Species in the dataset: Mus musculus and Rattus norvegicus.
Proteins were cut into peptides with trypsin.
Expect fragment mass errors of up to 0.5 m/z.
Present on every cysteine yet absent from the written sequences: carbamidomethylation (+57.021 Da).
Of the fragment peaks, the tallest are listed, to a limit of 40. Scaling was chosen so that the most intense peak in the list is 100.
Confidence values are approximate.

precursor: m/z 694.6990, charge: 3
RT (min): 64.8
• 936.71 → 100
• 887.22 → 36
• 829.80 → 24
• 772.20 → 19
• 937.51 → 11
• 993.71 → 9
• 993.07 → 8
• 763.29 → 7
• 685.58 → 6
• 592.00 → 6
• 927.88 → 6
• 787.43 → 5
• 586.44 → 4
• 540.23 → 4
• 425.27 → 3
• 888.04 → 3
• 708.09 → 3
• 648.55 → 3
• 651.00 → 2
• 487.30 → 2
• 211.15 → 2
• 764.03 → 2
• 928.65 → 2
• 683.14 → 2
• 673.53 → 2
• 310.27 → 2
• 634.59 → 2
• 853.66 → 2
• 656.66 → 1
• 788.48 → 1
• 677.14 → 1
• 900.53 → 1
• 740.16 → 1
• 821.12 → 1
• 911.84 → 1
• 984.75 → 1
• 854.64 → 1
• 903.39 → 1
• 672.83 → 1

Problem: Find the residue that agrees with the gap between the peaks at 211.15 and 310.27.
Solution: Subtraction gives 99.12, which matches the residue mass of valine (V) (99.07).

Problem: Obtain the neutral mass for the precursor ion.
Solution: Mass (neutral) 2081.075 Da, computed as (m/z − 1.00728) × 3.

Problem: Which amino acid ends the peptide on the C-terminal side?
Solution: Lysine, i.e. K.

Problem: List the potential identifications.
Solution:
- PLVDDQNERDINSVAGVLK (confidence 0.99)

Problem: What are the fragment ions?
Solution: b2 = 211.15, b3 = 310.27, b4 = 425.27, y5 = 487.30, b5 = 540.23, b11++ = 648.55, y12++ = 651.00, y13++ = 708.09, y14++ = 772.20, y8 = 787.43, y8 isotope = 788.48, y15++ = 829.80, y16++ = 887.22, y9 = 900.53, y17++ = 936.71, y18++ = 993.07